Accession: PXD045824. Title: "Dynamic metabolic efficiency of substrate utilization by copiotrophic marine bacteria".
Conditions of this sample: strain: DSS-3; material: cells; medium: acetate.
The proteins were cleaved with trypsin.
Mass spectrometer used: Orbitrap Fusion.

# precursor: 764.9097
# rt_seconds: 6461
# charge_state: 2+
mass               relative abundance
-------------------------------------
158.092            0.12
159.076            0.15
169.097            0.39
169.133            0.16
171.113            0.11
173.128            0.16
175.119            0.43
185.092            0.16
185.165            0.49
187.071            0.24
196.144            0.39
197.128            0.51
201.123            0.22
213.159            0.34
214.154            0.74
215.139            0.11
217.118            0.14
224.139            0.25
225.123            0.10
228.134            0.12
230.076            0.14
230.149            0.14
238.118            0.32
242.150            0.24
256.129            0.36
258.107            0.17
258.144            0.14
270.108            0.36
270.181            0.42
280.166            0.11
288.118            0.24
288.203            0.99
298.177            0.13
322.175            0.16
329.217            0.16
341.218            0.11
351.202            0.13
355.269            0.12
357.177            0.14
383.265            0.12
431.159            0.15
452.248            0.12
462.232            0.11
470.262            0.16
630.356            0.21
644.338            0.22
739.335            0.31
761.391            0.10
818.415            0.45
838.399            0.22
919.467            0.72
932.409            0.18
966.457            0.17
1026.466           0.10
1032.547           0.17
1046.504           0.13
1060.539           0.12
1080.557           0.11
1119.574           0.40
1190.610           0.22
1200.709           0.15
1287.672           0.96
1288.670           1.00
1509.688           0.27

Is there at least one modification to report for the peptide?
No modification to report.

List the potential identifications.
{"QLPASITGMGLGDLR": "high"}

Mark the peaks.
y13+i at 1288.670, y2 at 288.203, y13 at 1287.672, a2 at 214.154, y9 at 919.467, y8 at 818.415, y1 at 175.119, y11 at 1119.574, PAS internal at 256.129, PAS-18 internal at 238.118, b2-18 at 224.139, b2 at 242.150, y12 at 1190.610, y13^2 at 644.338, y6 at 630.356, y10 at 1032.547, b3-17 at 322.175, PASIT internal at 470.262, GLG internal at 228.134, y1-17 at 158.092, y7 at 761.391, b2-17 at 225.123
Likely also present: GETIPSISPSMDIQVSSNFER (3+), giving b2 at 187.071, b3 at 288.118, y6 at 739.335, y7 at 838.399, y8 at 966.457, y13 at 1509.688